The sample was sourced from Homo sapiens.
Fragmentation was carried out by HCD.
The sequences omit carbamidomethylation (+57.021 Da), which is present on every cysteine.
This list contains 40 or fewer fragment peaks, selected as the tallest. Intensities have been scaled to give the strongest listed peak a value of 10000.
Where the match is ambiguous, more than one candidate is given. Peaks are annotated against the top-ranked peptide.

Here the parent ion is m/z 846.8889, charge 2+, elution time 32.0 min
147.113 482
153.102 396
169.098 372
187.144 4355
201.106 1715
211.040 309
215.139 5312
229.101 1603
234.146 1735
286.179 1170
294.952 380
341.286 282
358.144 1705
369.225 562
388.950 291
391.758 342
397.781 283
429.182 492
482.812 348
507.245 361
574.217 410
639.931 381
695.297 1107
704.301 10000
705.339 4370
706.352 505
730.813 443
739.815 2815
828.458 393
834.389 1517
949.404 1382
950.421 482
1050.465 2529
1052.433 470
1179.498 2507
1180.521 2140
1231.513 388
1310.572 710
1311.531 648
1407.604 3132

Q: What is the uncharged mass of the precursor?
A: 1691.763 Da, from (m/z − 1.00728) × 2.

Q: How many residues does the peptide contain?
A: Residues: 16.

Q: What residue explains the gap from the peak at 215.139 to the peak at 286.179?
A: The step is 71.040; alanine (A) has residue mass 71.037 and matches it.

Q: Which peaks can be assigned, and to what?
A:
mz,ion
147.113,y1
234.146,y2
507.245,y5
705.339,y7
834.389,y8
949.404,y9
1050.465,y10
1179.498,y11
1407.604,y13
704.301,y13(2+)
739.815,y14(2+)
215.139,b2
286.179,b3
695.297,y13-18(2+)
730.813,y14-18(2+)
187.144,a2
169.098,internal AP
201.106,internal PM-28
229.101,internal PM
358.144,internal PME
429.182,internal APME
574.217,internal PMETD

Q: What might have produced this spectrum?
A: TLAPMETDEPTASDSK 99%

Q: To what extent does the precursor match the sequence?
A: That is an error of +4.3 ppm, since the calculated m/z is 846.8853.

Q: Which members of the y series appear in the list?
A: y1, y2, y5, y7, y8, y9, y10, y11, y13 and y14.

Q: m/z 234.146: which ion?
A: m/z 234.146 is labelled y2, which refers to the last 2 residues (SK), charge 1+.

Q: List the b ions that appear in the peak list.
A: b2 and b3.